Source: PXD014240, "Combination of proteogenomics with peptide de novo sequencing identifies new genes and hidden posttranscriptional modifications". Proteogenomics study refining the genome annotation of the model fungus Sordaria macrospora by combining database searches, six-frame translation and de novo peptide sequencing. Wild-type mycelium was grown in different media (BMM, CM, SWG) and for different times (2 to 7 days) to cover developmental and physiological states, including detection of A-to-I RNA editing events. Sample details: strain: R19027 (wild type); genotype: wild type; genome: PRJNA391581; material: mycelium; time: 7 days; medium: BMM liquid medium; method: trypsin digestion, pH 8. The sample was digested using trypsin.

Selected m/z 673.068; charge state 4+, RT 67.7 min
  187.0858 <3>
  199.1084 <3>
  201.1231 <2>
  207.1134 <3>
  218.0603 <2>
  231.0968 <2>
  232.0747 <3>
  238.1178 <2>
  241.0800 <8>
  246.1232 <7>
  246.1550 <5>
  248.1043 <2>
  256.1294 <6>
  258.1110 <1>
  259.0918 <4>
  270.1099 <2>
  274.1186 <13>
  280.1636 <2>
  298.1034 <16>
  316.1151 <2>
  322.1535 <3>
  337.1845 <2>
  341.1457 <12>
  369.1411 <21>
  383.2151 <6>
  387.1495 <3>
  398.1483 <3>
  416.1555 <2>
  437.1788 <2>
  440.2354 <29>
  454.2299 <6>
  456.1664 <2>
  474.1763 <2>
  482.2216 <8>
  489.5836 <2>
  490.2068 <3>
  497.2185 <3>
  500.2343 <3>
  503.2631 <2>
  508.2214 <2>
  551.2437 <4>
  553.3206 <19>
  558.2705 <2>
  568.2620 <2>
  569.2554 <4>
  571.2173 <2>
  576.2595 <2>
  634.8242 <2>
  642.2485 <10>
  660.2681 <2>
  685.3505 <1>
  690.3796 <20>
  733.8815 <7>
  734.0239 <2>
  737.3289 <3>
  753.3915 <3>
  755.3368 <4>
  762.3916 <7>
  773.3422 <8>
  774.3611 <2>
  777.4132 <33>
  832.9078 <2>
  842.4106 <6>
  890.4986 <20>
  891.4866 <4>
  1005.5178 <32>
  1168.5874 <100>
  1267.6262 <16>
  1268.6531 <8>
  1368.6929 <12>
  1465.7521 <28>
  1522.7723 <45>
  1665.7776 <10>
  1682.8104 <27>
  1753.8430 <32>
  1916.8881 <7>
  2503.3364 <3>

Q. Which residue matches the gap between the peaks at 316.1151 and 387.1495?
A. The observed gap, 71.0344, agrees with the residue mass of alanine (A), 71.0371.

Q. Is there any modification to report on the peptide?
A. Yes, the peptide has carbamidomethylation on C10.

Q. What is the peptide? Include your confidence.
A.
1. EEGAISWYAC[Carbamidomethyl]GPTVYDLSHLGHAR, 0.99

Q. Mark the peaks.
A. 246.1550 -> y2 | 383.2151 -> y3 | 440.2354 -> y4 | 553.3206 -> y5 | 690.3796 -> y6 | 777.4132 -> y7 | 890.4986 -> y8 | 1005.5178 -> y9 | 503.2631 -> y9++ | 1168.5874 -> y10 | 1368.6929 -> y12 | 1465.7521 -> y13 | 1522.7723 -> y14 | 1682.8104 -> y15 | 1753.8430 -> y16 | 1916.8881 -> y17 | 259.0918 -> b2 | 316.1151 -> b3 | 387.1495 -> b4 | 500.2343 -> b5 | 773.3422 -> b7 | 337.1845 -> y6-NH3++ | 1665.7776 -> y15-NH3 | 832.9078 -> y15-H2O++ | 241.0800 -> b2-H2O | 298.1034 -> b3-H2O | 369.1411 -> b4-H2O | 482.2216 -> b5-H2O | 569.2554 -> b6-H2O | 755.3368 -> b7-H2O | 231.0968 -> a2 | 199.1084 -> internal PT | 201.1231 -> internal IS | 218.0603 -> internal C[Carbamidomethyl]G | 232.0747 -> internal AC[Carbamidomethyl] | 238.1178 -> internal GPT-H2O | 246.1232 -> internal SW-CO | 256.1294 -> internal GPT | 274.1186 -> internal SW | 437.1788 -> internal SWY | 508.2214 -> internal SWYA